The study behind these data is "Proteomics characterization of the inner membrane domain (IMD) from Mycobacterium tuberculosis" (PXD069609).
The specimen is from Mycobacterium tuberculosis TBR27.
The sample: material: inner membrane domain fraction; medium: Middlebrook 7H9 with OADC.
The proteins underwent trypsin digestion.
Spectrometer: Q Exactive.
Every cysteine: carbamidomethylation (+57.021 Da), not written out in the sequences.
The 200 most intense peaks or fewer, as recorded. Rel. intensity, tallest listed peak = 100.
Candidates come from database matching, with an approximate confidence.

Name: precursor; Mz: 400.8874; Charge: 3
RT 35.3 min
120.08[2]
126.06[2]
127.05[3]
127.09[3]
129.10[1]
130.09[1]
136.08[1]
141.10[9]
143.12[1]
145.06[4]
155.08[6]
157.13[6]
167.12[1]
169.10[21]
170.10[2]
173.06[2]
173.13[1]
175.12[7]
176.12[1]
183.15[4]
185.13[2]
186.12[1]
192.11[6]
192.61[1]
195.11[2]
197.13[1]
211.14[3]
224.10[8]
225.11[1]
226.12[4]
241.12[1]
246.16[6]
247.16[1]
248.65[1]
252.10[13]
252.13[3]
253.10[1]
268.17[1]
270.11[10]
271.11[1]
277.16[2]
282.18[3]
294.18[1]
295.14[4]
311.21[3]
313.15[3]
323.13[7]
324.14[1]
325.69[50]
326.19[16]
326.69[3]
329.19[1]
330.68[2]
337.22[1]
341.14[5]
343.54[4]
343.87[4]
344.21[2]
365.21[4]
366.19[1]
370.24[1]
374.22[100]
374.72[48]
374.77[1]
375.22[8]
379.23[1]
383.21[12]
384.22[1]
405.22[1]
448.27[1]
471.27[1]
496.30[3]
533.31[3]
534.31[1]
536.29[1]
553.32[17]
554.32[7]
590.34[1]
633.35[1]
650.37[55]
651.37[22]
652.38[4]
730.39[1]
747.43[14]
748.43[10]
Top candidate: DGPAIPPGIHAR
Assignment confidence: 99%
Monoisotopic mass: 1199.6411 Da; Cleavages seen: 10 of 11; Protein match: Anaphase-promoting complex, cyclosome, subunit 3 (A4S10_01772, A0A045JSN8); Residues: 27-38; Precursor neutral mass: 1199.640 Da; Stretches of unproven order: D1-G2
Ion assignments: 127.09 internal-GP-CO; 141.10 internal-PA-CO; 145.06 a2; 155.08 internal-GP; 157.13 internal-AI-CO; 167.12 internal-PP-CO; 169.10 internal-PA; 170.10 internal-PA 13C; 173.06 b2; 175.12 y1; 176.12 y1 13C; 183.15 internal-IP-CO; 185.13 internal-AI; 192.11 y3++; 192.61 y3++ 13C; 195.11 internal-PP; 211.14 internal-IP; 226.12 internal-GPA; 246.16 y2; 247.16 y2 13C; 248.65 y4++; 252.10 b3-H2O; 252.13 internal-PPG; 253.10 b3-H2O 13C; 268.17 internal-PGI; 270.11 b3; 271.11 b3 13C; 277.16 y5++; 282.18 internal-PAI; 313.15 a4; 323.13 b4-H2O; 324.14 b4-H2O 13C; 325.69 y6++; 326.19 y6++ 13C; 326.69 y6++ 13C2; 341.14 b4; 343.54 y10+++; 343.87 y10+++ 13C; 344.21 y10+++ 13C2; 365.21 internal-IPPG; 366.19 y3-NH3; 374.22 y7++; 374.72 y7++ 13C; 375.22 y7++ 13C2; 379.23 internal-PAIP; 383.21 y3; 384.22 y3 13C; 405.22 internal-PGIH; 496.30 y4; 533.31 internal-PAIPPG; 534.31 internal-PAIPPG 13C; 536.29 y5-NH3; 553.32 y5; 554.32 y5 13C; 633.35 y6-NH3; 650.37 y6; 651.37 y6 13C; 652.38 y6 13C2; 730.39 y7-NH3; 747.43 y7; 748.43 y7 13C